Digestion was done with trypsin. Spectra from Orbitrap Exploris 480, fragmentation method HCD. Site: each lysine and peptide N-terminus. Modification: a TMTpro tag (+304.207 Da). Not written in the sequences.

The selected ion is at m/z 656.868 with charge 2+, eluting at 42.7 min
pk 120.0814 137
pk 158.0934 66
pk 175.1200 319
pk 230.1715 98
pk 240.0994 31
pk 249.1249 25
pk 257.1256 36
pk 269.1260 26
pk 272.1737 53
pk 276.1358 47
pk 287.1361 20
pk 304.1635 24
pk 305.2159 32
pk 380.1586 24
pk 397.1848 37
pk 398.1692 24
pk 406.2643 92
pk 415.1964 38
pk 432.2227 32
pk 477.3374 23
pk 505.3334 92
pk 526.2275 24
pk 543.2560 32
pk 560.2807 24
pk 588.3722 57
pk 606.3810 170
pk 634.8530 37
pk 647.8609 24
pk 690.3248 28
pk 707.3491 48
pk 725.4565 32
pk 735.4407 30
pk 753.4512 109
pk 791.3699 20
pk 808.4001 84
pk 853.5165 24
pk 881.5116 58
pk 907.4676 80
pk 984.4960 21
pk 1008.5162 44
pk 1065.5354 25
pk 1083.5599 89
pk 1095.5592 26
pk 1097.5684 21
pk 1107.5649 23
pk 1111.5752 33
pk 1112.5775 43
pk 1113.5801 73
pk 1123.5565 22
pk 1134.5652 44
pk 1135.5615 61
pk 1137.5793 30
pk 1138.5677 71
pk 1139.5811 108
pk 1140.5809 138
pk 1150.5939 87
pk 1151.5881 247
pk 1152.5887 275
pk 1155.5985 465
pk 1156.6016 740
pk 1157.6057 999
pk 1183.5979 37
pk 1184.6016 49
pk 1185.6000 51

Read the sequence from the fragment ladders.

The precursor ion at m/z 656.868 carries charge 2+, so its neutral mass is 1311.721 Da.

Stepping through the y ions from the C-terminus, beginning from water plus a proton (19.018):
y1 175.1200: +156.1022 = R
y2 304.1635: +129.0435 = E
y3 432.2227: +128.0592 = Q
y4 560.2807: +128.0580 = Q
y5 707.3491: +147.0684 = F
y6 808.4001: +101.0510 = T
y7 907.4676: +99.0675 = V
The gap from the last y ion to the whole peptide (MH+) is 405.26, which corresponds to T with the terminal +304.21

Take a proton (1.007) as the start and read the b series from the N-terminus:
b1 406.2643: +405.2570 = T with the terminal +304.21
b2 505.3334: +99.0691 = V
b3 606.3810: +101.0476 = T
b4 753.4512: +147.0702 = F
b5 881.5116: +128.0604 = Q
Between the last b ion and the whole peptide (MH+ - H2O): 413.21 = an unassigned stretch

This spectrum was matched to TVTFQQER, which has a computed mass of 1311.711 Da.

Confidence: confident
What each peak is: y1 at 175.1200; y2 at 304.1635; y3 at 432.2227; y4 at 560.2807; y5 at 707.3491; y6 at 808.4001; y7 at 907.4676; b1 at 406.2643; b2 at 505.3334; b3 at 606.3810; b4 at 753.4512; b5 at 881.5116; y1-NH3 at 158.0934; y2-NH3 at 287.1361; y3-NH3 at 415.1964; y4-NH3 at 543.2560; y5-NH3 at 690.3248; y6-NH3 at 791.3699; b3-H2O at 588.3722; b4-H2O at 735.4407; a2 at 477.3374; a4 at 725.4565; a5 at 853.5165; precursor-H2O++ at 647.8609; F immonium at 120.0814; whole tag at 305.2159